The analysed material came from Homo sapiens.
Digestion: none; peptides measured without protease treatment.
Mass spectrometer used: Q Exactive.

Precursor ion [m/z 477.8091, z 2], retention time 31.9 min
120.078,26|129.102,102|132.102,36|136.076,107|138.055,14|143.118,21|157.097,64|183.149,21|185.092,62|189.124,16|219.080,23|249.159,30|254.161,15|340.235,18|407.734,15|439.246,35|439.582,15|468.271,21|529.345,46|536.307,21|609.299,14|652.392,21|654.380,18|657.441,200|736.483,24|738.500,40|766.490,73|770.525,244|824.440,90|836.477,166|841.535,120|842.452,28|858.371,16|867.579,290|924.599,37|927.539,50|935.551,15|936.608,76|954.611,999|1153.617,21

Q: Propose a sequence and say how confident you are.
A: SPIKRALGL
How sure: confident

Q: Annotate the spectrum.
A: 132.102 is y1, 189.124 is y2, 529.345 is y5, 657.441 is y6, 770.525 is y7, 867.579 is y8, 185.092 is b2, 766.490 is b7, 157.097 is a2, 738.500 is a7, 954.611 is precursor

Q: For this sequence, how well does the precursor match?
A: We calculate m/z 477.8084, so the error is +1.5 ppm.

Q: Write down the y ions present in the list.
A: y1, y2, y5, y6, y7 and y8.